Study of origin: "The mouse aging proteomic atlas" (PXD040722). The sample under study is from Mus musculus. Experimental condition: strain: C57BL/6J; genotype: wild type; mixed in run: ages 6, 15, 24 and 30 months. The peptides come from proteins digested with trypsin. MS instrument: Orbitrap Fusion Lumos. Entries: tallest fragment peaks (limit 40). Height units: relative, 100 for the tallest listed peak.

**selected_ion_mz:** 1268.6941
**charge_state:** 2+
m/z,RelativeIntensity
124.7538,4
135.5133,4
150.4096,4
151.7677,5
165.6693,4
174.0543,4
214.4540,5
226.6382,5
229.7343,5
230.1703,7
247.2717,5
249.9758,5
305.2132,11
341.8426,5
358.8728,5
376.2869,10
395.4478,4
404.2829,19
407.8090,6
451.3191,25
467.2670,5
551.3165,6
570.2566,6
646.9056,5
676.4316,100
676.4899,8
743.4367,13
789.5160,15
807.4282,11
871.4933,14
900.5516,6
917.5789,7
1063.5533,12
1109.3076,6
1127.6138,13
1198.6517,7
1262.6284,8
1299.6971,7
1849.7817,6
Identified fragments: 676.4316 [y3]; 451.3191 [y1]; 404.2829 [b1]; 789.5160 [y4]; 871.4933 [b5-CH4SO]; 743.4367 [b4-CH4SO]; 1127.6138 [b7-CH4SO]; 1063.5533 [b6]; 305.2132 [cleaved tag]; 807.4282 [b4]; 376.2869 [a1]; 1198.6517 [b8-CH4SO]; 1299.6971 [b9-CH4SO]; 917.5789 [y5]; 551.3165 [b2]; 900.5516 [y5-NH3]
ID: [TMTpro]-VM[Oxidation]QQQQQATQQQLPQK[TMTpro] (prob. 99%)
Mods: a TMTpro tag on the N-terminus, oxidation on M2 and a TMTpro tag on K16
Calculated mass: 2535.3725 Da
Bonds covered: 8 of 15
Order not fixed by the main ion series: Q7-Q11, P14-Q15